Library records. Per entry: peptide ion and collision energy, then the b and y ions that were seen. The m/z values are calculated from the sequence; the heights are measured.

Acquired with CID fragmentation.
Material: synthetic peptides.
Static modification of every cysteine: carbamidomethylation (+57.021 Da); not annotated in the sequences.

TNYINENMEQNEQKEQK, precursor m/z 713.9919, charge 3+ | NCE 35
* [216.098,4] <b2>
* [275.171,1] <y2>
* [330.687,1] <y5++>
* [379.161,8] <b3>
* [395.209,1] <y6++>
* [404.214,1] <y3>
* [452.230,1] <y7++>
* [492.245,3] <b4>
* [516.259,1] <y8++>
* [532.309,1] <y4>
* [580.781,2] <y9++>
* [606.288,1] <b5>
* [646.301,2] <y10++>
* [660.367,1] <y5>
* [703.322,9] <y11++>
* [735.331,1] <b6>
* [767.844,10] <y12++>
* [789.410,1] <y6>
* [824.865,80] <y13++>
* [849.374,1] <b7>
* [881.407,59] <y14++>
* [903.453,1] <y7>
* [933.402,1] <b15++>
* [962.939,100] <y15++>
* [980.414,1] <b8>
* [1019.960,1] <y16++>
* [1031.512,1] <y8>
* [1109.457,1] <b9>
* [1160.554,1] <y9>
* [1237.515,1] <b10>
* [1291.595,1] <y10>
* [1351.558,1] <b11>
* [1480.601,1] <b12>
* [1534.680,1] <y12>
* [1608.659,1] <b13>
* [1648.723,1] <y13>

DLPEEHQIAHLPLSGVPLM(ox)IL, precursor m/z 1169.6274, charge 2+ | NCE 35
* [392.221,3] <y3>
* [455.214,1] <b4>
* [505.305,1] <y4>
* [584.256,3] <b5>
* [602.358,54] <y5>
* [642.323,1] <b11++>
* [653.384,1] <y12++>
* [701.427,4] <y6>
* [721.315,4] <b6>
* [745.444,1] <y14++>
* [747.391,2] <b13++>
* [758.448,2] <y7>
* [809.473,2] <y15++>
* [819.418,4] <b15++>
* [845.480,5] <y8>
* [849.374,7] <b7>
* [868.952,20] <b16++>
* [878.003,1] <y16++>
* [917.478,5] <b17++>
* [942.524,8] <y17++>
* [958.564,3] <y9>
* [962.458,16] <b8>
* [974.020,13] <b18++>
* [1033.495,16] <b9>
* [1047.538,42] <b19++>
* [1055.572,81] <y19++>
* [1055.617,81] <y10>
* [1104.080,58] <b20++>
* [1112.114,44] <y20++>
* [1170.554,3] <b10>
* [1283.638,71] <b11>
* [1305.760,10] <y12>
* [1376.797,9] <y13>
* [1380.691,3] <b12>
* [1489.881,5] <y14>
* [1493.775,14] <b13>
* [1580.807,6] <b14>
* [1617.940,2] <y15>
* [1637.828,4] <b15>
* [1736.897,100] <b16>
* [1754.999,2] <y16>
* [1833.949,1] <b17>
* [1884.041,1] <y17>
* [1947.033,1] <b18>

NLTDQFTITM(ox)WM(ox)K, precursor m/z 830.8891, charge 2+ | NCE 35
* [294.148,4] <y2>
* [329.182,4] <b3>
* [421.201,2] <y6++>
* [444.209,4] <b4>
* [480.228,17] <y3>
* [545.259,1] <y8++>
* [572.267,9] <b5>
* [609.288,7] <y9++>
* [627.263,30] <y4>
* [717.326,38] <y11++>
* [719.336,22] <b6>
* [728.311,100] <y5>
* [820.384,9] <b7>
* [841.395,19] <y6>
* [933.468,21] <b8>
* [942.442,63] <y7>
* [1034.515,11] <b9>
* [1089.511,42] <y8>
* [1181.551,8] <b10>
* [1217.569,20] <y9>
* [1332.596,27] <y10>
* [1367.630,4] <b11>
* [1433.644,22] <y11>
* [1514.665,8] <b12>

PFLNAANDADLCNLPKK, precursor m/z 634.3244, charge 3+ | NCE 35
* [186.634,1] <y3++>
* [243.176,2] <y4++>
* [245.128,10] <b2>
* [275.208,1] <y2>
* [300.197,1] <y5++>
* [358.213,4] <b3>
* [372.261,11] <y3>
* [380.213,2] <y6++>
* [436.755,10] <y7++>
* [472.255,8] <b4>
* [485.345,5] <y4>
* [494.268,2] <y8++>
* [529.787,11] <y9++>
* [543.293,10] <b5>
* [587.300,8] <y10++>
* [599.388,26] <y5>
* [614.330,35] <b6>
* [644.322,5] <y11++>
* [679.840,13] <y12++>
* [715.359,18] <y13++>
* [759.418,13] <y6>
* [772.380,41] <y14++>
* [828.922,100] <y15++>
* [843.400,12] <b8>
* [872.502,7] <y7>
* [877.930,8] <b16++>
* [902.457,31] <y16++>
* [914.437,3] <b9>
* [987.529,6] <y8>
* [1029.464,9] <b10>
* [1058.566,2] <y9>
* [1142.548,1] <b11>
* [1173.593,1] <y10>
* [1287.636,1] <y11>
* [1358.673,1] <y12>
* [1416.621,1] <b13>
* [1529.705,1] <b14>
* [1626.758,1] <b15>

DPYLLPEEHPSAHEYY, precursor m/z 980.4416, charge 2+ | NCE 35
* [345.145,1] <y2>
* [376.150,10] <b3>
* [474.187,1] <y3>
* [489.234,18] <b4>
* [502.217,1] <y8++>
* [596.288,1] <b10++>
* [602.318,30] <b5>
* [611.246,3] <y4>
* [631.260,1] <y10++>
* [675.322,1] <b12++>
* [679.786,6] <y11++>
* [682.283,1] <y5>
* [699.371,1] <b6>
* [736.328,3] <y12++>
* [743.852,2] <b13++>
* [769.315,2] <y6>
* [792.870,6] <y13++>
* [808.373,12] <b14++>
* [828.414,1] <b7>
* [866.368,14] <y7>
* [874.402,11] <y14++>
* [889.905,29] <b15++>
* [922.928,80] <y15++>
* [957.456,7] <b8>
* [1003.427,5] <y8>
* [1094.515,9] <b9>
* [1132.469,3] <y9>
* [1191.568,1] <b10>
* [1261.512,2] <y10>
* [1278.600,1] <b11>
* [1349.637,3] <b12>
* [1358.565,100] <y11>
* [1471.649,19] <y12>
* [1486.696,2] <b13>
* [1584.733,4] <y13>
* [1615.739,1] <b14>
* [1747.796,1] <y14>

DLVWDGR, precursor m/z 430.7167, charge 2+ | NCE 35
* [175.119,1] <y1>
* [229.118,46] <b2>
* [232.140,3] <y2>
* [267.127,1] <y4++>
* [316.661,18] <y5++>
* [328.187,46] <b3>
* [347.167,9] <y3>
* [373.203,1] <y6++>
* [514.266,4] <b4>
* [533.247,100] <y4>
* [629.293,1] <b5>
* [632.315,69] <y5>
* [686.314,1] <b6>
* [745.399,1] <y6>

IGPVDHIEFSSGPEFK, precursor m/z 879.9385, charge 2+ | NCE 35
* [268.166,1] <b3>
* [294.181,8] <y2>
* [367.234,2] <b4>
* [423.224,4] <y3>
* [431.227,2] <b8++>
* [482.261,8] <b5>
* [514.240,1] <y9++>
* [520.277,9] <y4>
* [548.277,5] <b10++>
* [577.298,11] <y5>
* [619.320,28] <b6>
* [620.304,12] <b12++>
* [639.312,4] <y11++>
* [664.330,12] <y6>
* [696.825,8] <y12++>
* [732.404,33] <b7>
* [733.352,24] <b14++>
* [746.359,6] <y13++>
* [751.362,27] <y7>
* [794.886,84] <y14++>
* [806.886,6] <b15++>
* [823.396,48] <y15++>
* [861.446,100] <b8>
* [898.430,38] <y8>
* [1008.515,17] <b9>
* [1027.473,67] <y9>
* [1095.547,11] <b10>
* [1140.557,32] <y10>
* [1182.579,6] <b11>
* [1239.600,8] <b12>
* [1277.616,43] <y11>
* [1336.653,3] <b13>
* [1392.643,20] <y12>
* [1465.696,18] <b14>
* [1491.711,2] <y13>
* [1612.764,8] <b15>

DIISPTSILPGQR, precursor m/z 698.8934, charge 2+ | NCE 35
* [229.118,6] <b2>
* [303.178,1] <y2>
* [342.202,10] <b3>
* [342.214,10] <y6++>
* [360.199,1] <y3>
* [429.234,18] <b4>
* [436.253,1] <y8++>
* [457.252,100] <y4>
* [484.780,17] <y9++>
* [526.287,1] <b5>
* [528.296,22] <y10++>
* [570.336,43] <y5>
* [584.838,30] <y11++>
* [627.335,3] <b6>
* [641.380,2] <y12++>
* [683.420,9] <y6>
* [714.367,4] <b7>
* [770.452,6] <y7>
* [827.451,27] <b8>
* [871.500,2] <y8>
* [940.535,69] <b9>
* [968.552,56] <y9>
* [1037.588,3] <b10>
* [1055.584,37] <y10>
* [1094.609,1] <b11>
* [1168.668,3] <y11>
* [1222.668,4] <b12>

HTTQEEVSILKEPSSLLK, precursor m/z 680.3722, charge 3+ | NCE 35
* [239.114,9] <b2>
* [260.197,5] <y2>
* [274.176,1] <y5++>
* [299.135,2] <b5++>
* [340.162,5] <b3>
* [363.656,1] <b6++>
* [373.281,4] <y3>
* [387.224,1] <y7++>
* [413.190,3] <b7++>
* [451.271,7] <y8++>
* [456.707,2] <b8++>
* [460.313,3] <y4>
* [468.220,4] <b4>
* [507.813,10] <y9++>
* [513.249,2] <b9++>
* [547.345,7] <y5>
* [564.355,6] <y10++>
* [569.791,2] <b10++>
* [597.263,7] <b5>
* [607.871,8] <y11++>
* [633.838,5] <b11++>
* [644.398,42] <y6>
* [657.406,23] <y12++>
* [698.359,15] <b12++>
* [721.927,10] <y13++>
* [726.305,10] <b6>
* [773.440,33] <y7>
* [786.448,8] <y14++>
* [790.402,6] <b14++>
* [825.374,17] <b7>
* [833.918,55] <b15++>
* [850.477,12] <y15++>
* [890.460,100] <b16++>
* [901.001,78] <y16++>
* [901.535,84] <y8>
* [912.406,10] <b8>
* [951.525,52] <y17++>
* [1014.619,16] <y9>
* [1025.490,8] <b9>
* [1127.703,3] <y10>
* [1138.574,13] <b10>
* [1214.735,5] <y11>
* [1266.669,1] <b11>
* [1313.804,2] <y12>
* [1395.711,1] <b12>
* [1442.846,1] <y13>
* [1571.889,1] <y14>

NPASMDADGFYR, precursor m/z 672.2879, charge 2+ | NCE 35
* [212.103,9] <b2>
* [283.140,12] <b3>
* [338.182,21] <y2>
* [364.672,3] <y6++>
* [370.172,13] <b4>
* [422.185,4] <y7++>
* [485.251,7] <y3>
* [487.705,4] <y8++>
* [501.213,4] <b5>
* [531.221,5] <y9++>
* [542.272,37] <y4>
* [566.740,9] <y10++>
* [615.266,80] <y11++>
* [616.240,24] <b6>
* [657.299,37] <y5>
* [687.277,5] <b7>
* [728.336,35] <y6>
* [802.304,20] <b8>
* [843.363,68] <y7>
* [859.325,6] <b9>
* [974.404,58] <y8>
* [1006.393,9] <b10>
* [1061.436,100] <y9>
* [1132.473,18] <y10>
* [1169.457,10] <b11>
* [1229.526,1] <y11>

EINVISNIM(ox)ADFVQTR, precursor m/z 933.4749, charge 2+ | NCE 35
* [276.167,3] <y2>
* [357.177,6] <b3>
* [404.225,26] <y3>
* [456.245,21] <b4>
* [492.234,1] <y8++>
* [503.294,18] <y4>
* [569.329,16] <b5>
* [605.798,1] <y10++>
* [649.314,1] <y11++>
* [650.362,23] <y5>
* [656.361,5] <b6>
* [705.856,2] <y12++>
* [765.389,23] <y6>
* [770.404,3] <b7>
* [836.426,28] <y7>
* [883.488,19] <b8>
* [983.461,60] <y8>
* [1030.524,9] <b9>
* [1096.546,23] <y9>
* [1101.561,7] <b10>
* [1210.589,26] <y10>
* [1216.588,10] <b11>
* [1297.620,100] <y11>
* [1363.656,8] <b12>
* [1410.705,33] <y12>
* [1462.725,16] <b13>
* [1509.773,3] <y13>
* [1590.783,5] <b14>
* [1623.816,1] <y14>
* [1691.831,3] <b15>

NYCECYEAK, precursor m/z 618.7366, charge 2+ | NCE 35
* [218.150,6] <y2>
* [278.114,18] <b2>
* [335.647,1] <y5++>
* [347.193,5] <y3>
* [400.168,1] <y6++>
* [438.144,14] <b3>
* [480.184,9] <y7++>
* [510.256,6] <y4>
* [561.715,22] <y8++>
* [567.187,11] <b4>
* [670.286,15] <y5>
* [727.217,2] <b5>
* [799.329,35] <y6>
* [890.281,3] <b6>
* [959.360,100] <y7>
* [1019.323,6] <b7>
* [1090.360,3] <b8>
* [1122.423,1] <y8>